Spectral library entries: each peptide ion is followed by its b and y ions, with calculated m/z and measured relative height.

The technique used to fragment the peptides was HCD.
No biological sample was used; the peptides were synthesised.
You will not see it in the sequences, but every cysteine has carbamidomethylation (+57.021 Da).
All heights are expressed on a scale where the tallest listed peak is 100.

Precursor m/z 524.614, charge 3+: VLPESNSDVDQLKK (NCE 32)
147.113	8	y1
213.160	25	b2
258.679	1	y4^2
275.208	9	y2
316.192	3	y5^2
365.727	10	y6^2
388.292	4	y3
466.756	2	y8^2
516.350	10	y4
523.777	2	y9^2
567.293	16	y10^2
631.377	19	y5
631.815	12	y11^2
680.341	100	y12^2
730.446	11	y6
736.883	2	y13^2
845.473	5	y7
932.505	7	y8
1046.548	4	y9
1133.580	19	y10
1262.622	5	y11

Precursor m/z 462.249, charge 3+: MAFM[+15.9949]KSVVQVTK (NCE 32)
147.113	77	y1
203.085	49	b2
248.160	100	y2
287.682	4	y5^2
347.229	49	y3
350.153	9	b3
356.661	2	b6^2
444.779	18	y8^2
475.287	45	y4
497.189	5	b4
518.297	58	y9^2
574.356	78	y5
591.831	54	y10^2
625.284	5	b5
627.350	72	y11^2
673.424	35	y6
712.316	9	b6
760.456	97	y7
811.384	9	b7
888.551	60	y8
1035.587	6	y9

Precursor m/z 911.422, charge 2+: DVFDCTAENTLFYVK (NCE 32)
147.113	50	y1
215.103	100	b2
246.181	47	y2
362.171	22	b3
409.245	66	y3
477.198	22	b4
556.313	71	y4
669.397	22	y5
673.326	3	y11^2
770.445	17	y6
884.488	40	y7
1013.530	57	y8
1084.567	88	y9
1185.615	47	y10
1345.646	38	y11
1460.673	33	y12
1607.741	9	y13

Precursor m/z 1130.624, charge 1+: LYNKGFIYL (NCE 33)
277.155	42	b2
391.198	21	b3
519.293	18	b4
576.314	58	b5
723.382	100	b6
740.434	25	y6
836.466	36	b7

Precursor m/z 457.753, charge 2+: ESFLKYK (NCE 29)
147.113	54	y1
217.082	16	b2
276.181	5	y4^2
310.176	100	y2
349.715	31	y5^2
364.150	4	b3
393.231	22	y6^2
438.271	84	y3
551.355	62	y4
698.424	37	y5
768.393	12	b6
785.456	18	y6

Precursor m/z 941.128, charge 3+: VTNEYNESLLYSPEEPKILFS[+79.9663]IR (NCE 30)
175.119	66	y1
201.123	65	b2
288.203	68	y2
315.166	53	b3
444.209	81	b4
607.272	57	b5
704.865	42	y11^2
748.381	100	y12^2
828.438	33	y6
829.913	70	y13^2
850.358	48	b7
886.455	77	y14^2
986.513	54	y16^2
1051.035	51	y17^2
1408.724	64	y11

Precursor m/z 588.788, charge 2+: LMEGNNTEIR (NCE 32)
175.119	9	y1
245.132	19	b2
288.203	13	y2
374.174	2	b3
417.246	6	y3
518.293	9	y4
532.245	4	y9^2
632.336	8	y5
746.379	8	y6
803.401	55	y7
932.443	100	y8
1063.484	17	y9

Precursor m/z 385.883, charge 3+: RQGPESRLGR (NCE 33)
171.598	1	b3^2
173.116	1	y3^2
175.119	19	y1
232.140	13	y2
251.166	2	y4^2
285.167	8	b2
294.682	100	y5^2
342.188	44	b3
345.224	26	y3
359.204	1	y6^2
406.212	7	b7^2
407.730	5	y7^2
436.241	20	y8^2
439.241	3	b4
462.754	1	b8^2
491.265	10	b9^2
500.270	29	y9^2
568.284	34	b5
588.358	1	y5
655.316	4	b6